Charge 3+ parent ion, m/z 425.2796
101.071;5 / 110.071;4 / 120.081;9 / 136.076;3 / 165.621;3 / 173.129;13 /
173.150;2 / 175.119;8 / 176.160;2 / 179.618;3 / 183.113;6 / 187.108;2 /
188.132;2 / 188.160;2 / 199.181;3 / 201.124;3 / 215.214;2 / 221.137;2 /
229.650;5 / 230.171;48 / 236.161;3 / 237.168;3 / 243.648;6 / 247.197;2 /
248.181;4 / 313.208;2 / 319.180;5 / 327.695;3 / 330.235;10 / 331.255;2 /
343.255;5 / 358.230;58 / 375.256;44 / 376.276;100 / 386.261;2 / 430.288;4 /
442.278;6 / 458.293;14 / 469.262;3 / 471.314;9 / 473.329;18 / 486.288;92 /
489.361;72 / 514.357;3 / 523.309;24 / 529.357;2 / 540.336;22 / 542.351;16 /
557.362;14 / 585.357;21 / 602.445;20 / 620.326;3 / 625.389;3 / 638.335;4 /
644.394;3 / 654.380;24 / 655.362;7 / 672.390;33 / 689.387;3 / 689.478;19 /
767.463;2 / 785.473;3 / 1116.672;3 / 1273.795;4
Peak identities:
- immonium Q, 101.071
- int(SL-CO), 173.129
- int(SL-H2O), 183.113
- int(VS), 187.108
- int(SL), 201.124
- tag ion, 230.171
- a1, 330.235
- b1, 358.230
- y1, 376.276
- y5-NH3²⁺, 386.261
- a2, 458.293
- b2-NH3, 469.262
- b2, 486.288
- y2, 489.361
- a3, 557.362
- b3, 585.357
- y3, 602.445
- a4, 644.394
- b4-H2O, 654.380
- b4-NH3, 655.362
- b4, 672.390
- y4, 689.478
- b5-H2O, 767.463
- b5, 785.473
Match: (tmt)-QQVSLLK(tmt)
Confidence: 99%
Runners-up: none in contention
Modified residues: a TMT 6/10/11-plex tag on the N-terminus and a TMT 6/10/11-plex tag on K7
Theoretical neutral mass: 1272.8171 Da
Explained intensity: 70%
From protein: Aminoacyl tRNA synthase complex-interacting multifunctional protein 1 (AIMP1, Q12904)
Stretches of unproven order: none

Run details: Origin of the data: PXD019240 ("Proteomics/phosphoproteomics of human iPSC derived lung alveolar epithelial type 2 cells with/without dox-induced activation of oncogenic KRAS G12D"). The specimen is from Homo sapiens. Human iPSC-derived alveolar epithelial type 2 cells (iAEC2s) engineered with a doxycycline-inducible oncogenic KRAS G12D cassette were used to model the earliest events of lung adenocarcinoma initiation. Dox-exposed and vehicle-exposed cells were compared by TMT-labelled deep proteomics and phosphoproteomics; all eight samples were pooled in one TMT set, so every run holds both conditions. Recorded for this sample: strain: iPSC line with NKX2-1 GFP and SFTPC tdTomato reporters; material: iPSC-derived alveolar epithelial type 2 cells; genotype: doxycycline-inducible KRAS G12D in AAVS1; extract: whole proteome; tmt mix: doxycycline vs vehicle. Proteolytic enzyme: trypsin. Instrument of acquisition: Q Exactive HF-X. The peak lists were processed by MaxQuant, which moves fragments of known charge to their 1+ m/z.